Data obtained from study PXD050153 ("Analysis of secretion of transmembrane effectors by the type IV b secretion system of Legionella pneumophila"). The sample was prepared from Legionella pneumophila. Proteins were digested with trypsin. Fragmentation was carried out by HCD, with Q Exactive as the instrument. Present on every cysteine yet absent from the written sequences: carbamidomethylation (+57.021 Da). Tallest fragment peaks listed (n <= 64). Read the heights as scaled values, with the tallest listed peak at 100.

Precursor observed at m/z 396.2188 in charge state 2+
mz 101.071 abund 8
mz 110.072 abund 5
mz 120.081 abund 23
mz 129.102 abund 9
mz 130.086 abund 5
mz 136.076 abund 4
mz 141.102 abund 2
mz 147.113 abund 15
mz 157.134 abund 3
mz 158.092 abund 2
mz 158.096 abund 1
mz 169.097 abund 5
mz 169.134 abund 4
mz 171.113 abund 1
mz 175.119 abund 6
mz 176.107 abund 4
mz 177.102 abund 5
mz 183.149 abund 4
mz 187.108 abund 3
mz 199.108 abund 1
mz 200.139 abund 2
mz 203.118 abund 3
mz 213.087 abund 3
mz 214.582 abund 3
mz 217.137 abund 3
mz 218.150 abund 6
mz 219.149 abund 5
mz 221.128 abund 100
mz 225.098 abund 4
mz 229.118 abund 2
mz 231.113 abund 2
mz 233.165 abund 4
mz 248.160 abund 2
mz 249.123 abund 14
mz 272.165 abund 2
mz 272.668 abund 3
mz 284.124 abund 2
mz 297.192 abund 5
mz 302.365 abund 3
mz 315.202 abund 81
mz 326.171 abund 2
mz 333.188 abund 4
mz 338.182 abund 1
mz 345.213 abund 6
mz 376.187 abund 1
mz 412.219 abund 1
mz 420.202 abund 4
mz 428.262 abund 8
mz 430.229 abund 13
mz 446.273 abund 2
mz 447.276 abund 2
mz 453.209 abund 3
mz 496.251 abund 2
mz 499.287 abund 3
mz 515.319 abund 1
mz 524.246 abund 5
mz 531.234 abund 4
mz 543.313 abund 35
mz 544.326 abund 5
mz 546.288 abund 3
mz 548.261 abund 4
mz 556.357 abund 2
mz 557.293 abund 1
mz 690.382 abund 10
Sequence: TFIDPAK
Probability correct: 0.99
Chemical formula: C37H58N8O11
Calculated mass: 790.4225 Da
Precursor mass error: +0.7 ppm
Matched intensity: 70%
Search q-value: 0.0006
Neutral mass: 790.423 Da
Stretches of unproven order: none
Peak annotations: {"y(1)": 147.113, "y(2)": 218.150, "y(3)": 315.202, "y(4)": 430.229, "y(5)": 543.313, "y(6)": 690.382, "b(2)": 249.123, "y(1)-H2O": 129.102, "y(1)-NH3": 130.086, "y(2)-H2O": 200.139, "y(3)-H2O": 297.192, "y(4)-H2O": 412.219, "b(2)-H2O": 231.113, "a(2)": 221.128, "internal PA-CO": 141.102, "internal PA": 169.097, "internal DP": 213.087, "internal ID": 229.118, "internal DPA": 284.124, "internal IDP": 326.171, "internal FID": 376.187, "imm(F)": 120.081}